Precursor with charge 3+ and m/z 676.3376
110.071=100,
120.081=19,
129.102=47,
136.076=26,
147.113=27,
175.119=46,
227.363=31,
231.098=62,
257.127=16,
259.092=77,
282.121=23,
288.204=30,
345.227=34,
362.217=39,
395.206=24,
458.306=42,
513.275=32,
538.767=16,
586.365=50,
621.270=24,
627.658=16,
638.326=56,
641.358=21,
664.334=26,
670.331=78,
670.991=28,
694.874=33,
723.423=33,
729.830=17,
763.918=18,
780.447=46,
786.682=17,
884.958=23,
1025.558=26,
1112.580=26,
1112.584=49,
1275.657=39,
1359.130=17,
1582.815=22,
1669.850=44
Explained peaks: y1 +R (175.119), y2 +L (288.204), y3 +G (345.227), y4 +I (458.306), y5 +Q (586.365), y6 +H (723.423), y6++ (362.217), y7 +G (780.447), y10 +GST (1025.558), y10++ (513.275), y11 +S (1112.580), y12 +Y (1275.657), y12++ (638.326), y13++ +L (694.874), y15 +GH (1582.815), y16 +S (1669.850), y17++ +V (884.958), b2 +EE (259.092), b6-H2O (621.270), a2 (231.098), precursor-H2O+++ (670.331), internal SGH (282.121), internal SGHL (395.206), Imm-H (110.071), Imm-Y (136.076)
Peptide matches:
#1 EEVSGHLYSGSTGHQIGLR	0.99
Mods: none
Elemental formula: C86H135N27O30
Calculated monoisotopic mass: 2025.9868 Da
Precursor error: +2.0 ppm
Share of listed intensity explained: 74%
Bonds covered: 14 of 18
Source protein: Protein FAM234A (FAM234A, Q9H0X4)
Taxon: Homo sapiens
Order taken from the database: G5-H6, G10-T12

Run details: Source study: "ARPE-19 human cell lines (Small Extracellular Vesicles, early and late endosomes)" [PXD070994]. Sample species: Homo sapiens. Recorded for this sample: strain: ARPE-19; material: small extracellular vesicles. The protease used was trypsin. The mass spectrometer was Q Exactive HF.